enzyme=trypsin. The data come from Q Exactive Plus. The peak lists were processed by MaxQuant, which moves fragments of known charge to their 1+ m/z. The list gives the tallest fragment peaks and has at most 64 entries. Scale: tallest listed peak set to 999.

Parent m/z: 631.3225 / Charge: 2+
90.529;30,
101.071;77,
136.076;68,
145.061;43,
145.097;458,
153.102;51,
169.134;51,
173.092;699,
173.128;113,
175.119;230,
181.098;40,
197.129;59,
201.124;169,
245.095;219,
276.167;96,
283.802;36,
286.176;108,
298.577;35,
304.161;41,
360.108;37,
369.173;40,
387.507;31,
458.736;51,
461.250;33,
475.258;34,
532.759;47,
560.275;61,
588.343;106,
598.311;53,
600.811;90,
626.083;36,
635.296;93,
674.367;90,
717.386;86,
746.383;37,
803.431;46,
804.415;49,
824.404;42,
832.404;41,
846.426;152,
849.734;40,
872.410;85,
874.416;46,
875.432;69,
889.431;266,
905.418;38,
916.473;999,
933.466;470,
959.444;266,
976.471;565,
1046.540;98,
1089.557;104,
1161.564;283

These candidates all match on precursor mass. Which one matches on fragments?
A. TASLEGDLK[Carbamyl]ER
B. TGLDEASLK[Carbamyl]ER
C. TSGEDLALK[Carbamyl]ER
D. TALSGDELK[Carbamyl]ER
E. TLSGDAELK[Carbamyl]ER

Answer D: TALSGDELK[Carbamyl]ER. Totals of matched b and y ions: 7 for A, 4 for B, 4 for C, 11 for D and 5 for E.

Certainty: probable, 90%
Peak assignments:
int. SG 145.061
a2 145.097
b2 173.092
int. LS-CO 173.128
y1 175.119
int. LS 201.124
b3 286.176
y2 304.161
y3 475.258
y4 588.343
y5 717.386
y6 832.404
y7-NH3 872.410
y7 889.431
y8-NH3 959.444
y8 976.471
y9 1089.557